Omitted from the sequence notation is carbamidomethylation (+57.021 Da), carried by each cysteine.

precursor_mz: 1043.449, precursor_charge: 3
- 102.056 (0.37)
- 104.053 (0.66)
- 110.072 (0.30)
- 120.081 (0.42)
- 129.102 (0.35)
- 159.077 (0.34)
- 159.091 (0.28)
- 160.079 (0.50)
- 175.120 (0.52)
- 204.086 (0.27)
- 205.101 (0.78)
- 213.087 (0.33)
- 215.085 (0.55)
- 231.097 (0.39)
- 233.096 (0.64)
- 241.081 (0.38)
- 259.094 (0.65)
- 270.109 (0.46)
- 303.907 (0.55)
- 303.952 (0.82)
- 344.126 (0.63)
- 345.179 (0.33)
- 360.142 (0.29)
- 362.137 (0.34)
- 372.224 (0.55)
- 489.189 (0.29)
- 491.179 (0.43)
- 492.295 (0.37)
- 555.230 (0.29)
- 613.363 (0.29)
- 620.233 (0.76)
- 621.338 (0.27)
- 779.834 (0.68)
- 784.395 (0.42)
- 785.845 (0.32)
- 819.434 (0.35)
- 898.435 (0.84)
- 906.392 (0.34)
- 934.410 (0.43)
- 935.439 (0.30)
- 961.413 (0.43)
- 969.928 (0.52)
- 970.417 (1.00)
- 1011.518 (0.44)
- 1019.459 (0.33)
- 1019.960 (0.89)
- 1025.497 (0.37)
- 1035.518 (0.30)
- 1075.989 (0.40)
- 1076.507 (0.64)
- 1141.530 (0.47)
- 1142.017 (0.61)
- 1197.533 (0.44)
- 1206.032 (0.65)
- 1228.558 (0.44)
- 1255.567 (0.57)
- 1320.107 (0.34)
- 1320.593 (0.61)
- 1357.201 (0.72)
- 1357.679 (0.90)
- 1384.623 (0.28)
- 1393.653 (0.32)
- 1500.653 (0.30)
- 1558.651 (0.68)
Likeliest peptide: KYCEHDFQMLFAPCCGFCGEFVIGR, probability 0.60
Precursor neutral mass: 3127.325 Da
Labelled peaks: 102.06 is immonium E, 104.05 is immonium M, 110.07 is immonium H, 120.08 is immonium F, 175.12 is y1+, 779.83 is y13++, 785.85 is b12++, 1141.53 is y10+, 1197.53 is y20-NH3++, 1206.03 is y20++, 1500.65 is y24++, 1558.65 is y13+

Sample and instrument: Sampled organism(s): Mus musculus. Conditions of this sample: genotype: wild type; health: healthy. The digestion used trypsin. Setup: Q Exactive HF-X, HCD.